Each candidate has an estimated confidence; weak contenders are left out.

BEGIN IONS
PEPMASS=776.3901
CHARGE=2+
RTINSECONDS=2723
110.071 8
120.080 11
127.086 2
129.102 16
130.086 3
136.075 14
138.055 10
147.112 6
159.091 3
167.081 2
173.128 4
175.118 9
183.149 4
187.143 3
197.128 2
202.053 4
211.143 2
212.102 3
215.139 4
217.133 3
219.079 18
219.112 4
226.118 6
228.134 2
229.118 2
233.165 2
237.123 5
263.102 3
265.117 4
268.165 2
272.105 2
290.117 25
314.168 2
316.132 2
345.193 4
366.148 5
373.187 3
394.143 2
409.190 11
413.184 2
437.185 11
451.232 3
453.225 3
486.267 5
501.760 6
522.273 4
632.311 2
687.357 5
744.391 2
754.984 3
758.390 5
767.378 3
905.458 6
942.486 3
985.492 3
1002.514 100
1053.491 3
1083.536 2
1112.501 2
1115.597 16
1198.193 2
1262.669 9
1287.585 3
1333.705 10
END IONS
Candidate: AM(+15.99)AFLPFAHVFER (secure)
Modifications: oxidation on M2
Formula: C74H106N18O17S
Theoretical neutral mass: 1550.7704 Da
Precursor error: -3.1 ppm
Bonds covered: 9 of 12
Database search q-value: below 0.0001
Identified fragments:
175.118  y1+ +R
451.232  y3+ +FE
687.357  y5+ +HV
758.390  y6+ +A
905.458  y7+ +F
1002.514  y8+ +P
501.760  y8++
1115.597  y9+ +L
1262.669  y10+ +F
1333.705  y11+ +A
219.079  b2+ +AM(+15.99)
290.117  b3+ +A
437.185  b4+ +F
985.492  y8-NH3+
226.118  b3-CH4SO+
272.105  b3-H2O+
373.187  b4-CH4SO+
486.267  b5-CH4SO+
1083.536  b10-H2O+
409.190  a4+
744.391  precursor-CH4SO++
183.149  internal LP-CO
211.143  internal LP
219.112  internal AF
366.148  internal M(+15.99)AF
453.225  internal PFAH
110.071  imm H
120.080  imm F

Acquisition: The sample was prepared from Prevotella intermedia ATCC 25611 = DSM 20706. Sample details: strain: ATCC 25611; medium: brain-heart infusion and tryptic soy broth with hemin, vitamin K and cysteine; time: 24 h growth. Cleavage enzyme: trypsin. The spectra were recorded on Orbitrap Fusion Lumos.